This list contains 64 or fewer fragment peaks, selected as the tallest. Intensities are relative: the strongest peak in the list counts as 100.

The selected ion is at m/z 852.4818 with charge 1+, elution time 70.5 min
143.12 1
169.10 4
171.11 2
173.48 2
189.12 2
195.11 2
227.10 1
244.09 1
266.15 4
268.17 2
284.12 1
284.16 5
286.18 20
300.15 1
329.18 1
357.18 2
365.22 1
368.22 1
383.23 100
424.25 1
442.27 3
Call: GLEVAPPGL 40%; or GLEAVPPVA 30%; or GLLGEPPAV 20%
The evidence is split between these peptides.
Neutral mass: 851.475 Da
Assigned peaks, assuming the first: 143.12 a2; 169.10 internal-AP; 171.11 b2; 189.12 y2; 195.11 internal-PP; 266.15 internal-APP; 268.17 y3-H2O; 286.18 y3; 300.15 b3; 365.22 y4-H2O; 383.23 y4

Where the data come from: The material is from Homo sapiens. Sample conditions: run type: fraction series; strain: SK-N-MC expressing HLA-A*02:01; material: cells; health: Ewing sarcoma; treatment: untreated; extract: HLA class I peptides (bb7.2 immunoprecipitation); fraction: 10. The samples were not digested with a protease. The mass spectrometer was Orbitrap Fusion.